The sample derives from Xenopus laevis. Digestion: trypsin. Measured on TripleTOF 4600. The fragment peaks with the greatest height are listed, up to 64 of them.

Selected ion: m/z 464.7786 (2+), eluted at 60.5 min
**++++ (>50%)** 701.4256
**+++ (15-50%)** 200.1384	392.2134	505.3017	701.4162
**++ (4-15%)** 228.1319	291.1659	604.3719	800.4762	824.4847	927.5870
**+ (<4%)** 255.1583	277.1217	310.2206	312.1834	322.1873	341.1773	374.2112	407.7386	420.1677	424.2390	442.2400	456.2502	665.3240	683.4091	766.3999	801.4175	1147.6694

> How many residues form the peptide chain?
Length: 9 residues.

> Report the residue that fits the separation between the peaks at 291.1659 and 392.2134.
Gap 101.0475: threonine (T), residue mass 101.0477.

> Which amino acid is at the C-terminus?
It is lysine (K).

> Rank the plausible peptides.
  NLPVITGSK: 99%

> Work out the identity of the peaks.
200.1384,a2
228.1319,b2
291.1659,y3
392.2134,y4
505.3017,y5
604.3719,y6
683.4091,y7-H2O
701.4162,y7

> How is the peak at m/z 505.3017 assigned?
Assignment for m/z 505.3017: y5, i.e. the last 5 residues (ITGSK), charge 1+.

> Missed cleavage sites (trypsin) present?
None.

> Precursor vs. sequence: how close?
The computed m/z is 464.7767; the error is therefore +4.0 ppm.